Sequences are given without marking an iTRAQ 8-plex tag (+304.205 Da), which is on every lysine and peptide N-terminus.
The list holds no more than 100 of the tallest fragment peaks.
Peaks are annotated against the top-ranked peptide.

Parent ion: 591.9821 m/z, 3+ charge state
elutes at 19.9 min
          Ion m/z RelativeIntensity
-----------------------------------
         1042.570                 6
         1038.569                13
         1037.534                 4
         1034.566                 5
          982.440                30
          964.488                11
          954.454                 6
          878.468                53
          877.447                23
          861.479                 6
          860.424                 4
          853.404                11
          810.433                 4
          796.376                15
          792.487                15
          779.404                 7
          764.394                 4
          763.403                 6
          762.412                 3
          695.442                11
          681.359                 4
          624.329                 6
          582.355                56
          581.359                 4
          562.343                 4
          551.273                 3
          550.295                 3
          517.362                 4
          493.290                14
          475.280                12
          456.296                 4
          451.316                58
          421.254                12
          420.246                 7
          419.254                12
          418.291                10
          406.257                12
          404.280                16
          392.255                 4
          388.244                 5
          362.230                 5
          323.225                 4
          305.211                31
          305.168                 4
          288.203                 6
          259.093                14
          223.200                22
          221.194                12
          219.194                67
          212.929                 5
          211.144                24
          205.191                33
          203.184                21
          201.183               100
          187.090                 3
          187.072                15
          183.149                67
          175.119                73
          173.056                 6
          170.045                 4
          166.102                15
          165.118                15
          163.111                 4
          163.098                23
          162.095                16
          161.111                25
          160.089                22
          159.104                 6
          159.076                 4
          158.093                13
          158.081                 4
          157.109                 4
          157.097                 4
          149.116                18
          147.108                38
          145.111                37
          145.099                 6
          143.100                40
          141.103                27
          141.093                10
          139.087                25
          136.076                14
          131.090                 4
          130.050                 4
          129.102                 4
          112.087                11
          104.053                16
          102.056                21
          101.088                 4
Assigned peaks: 451.32 is y1 +K | 582.36 is y2 +M | 695.44 is y3 +I | 792.49 is y4 +P | 406.26 is b1 +T | 493.29 is b2 +S | 624.33 is b3 +M | 796.38 is b5 +GD | 853.40 is b6 +G | 982.44 is b7 +E | 475.28 is b2-H2O | 102.06 is imm E | 104.05 is imm M | 305.21 is intact tag
Call: TSMGDGEPIMK (prob. 0.99)
Error: -1.0 ppm
Share of listed intensity explained: 21%
Backbone bonds with an ion: 9 of 10
Measured neutral mass: 1772.924 Da

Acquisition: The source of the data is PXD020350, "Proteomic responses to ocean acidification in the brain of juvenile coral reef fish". The biological material was derived from Acanthochromis polyacanthus. Recorded for this sample: material: whole brain; time: juvenile, 5 weeks old; extract: protein, tryptic peptides, SCX fractionated; mixed channels: control and elevated CO2 (short-term, long-term, inter-generational) for sensitive and tolerant parental phenotypes. The protease used was trypsin. MS used: Q Exactive HF.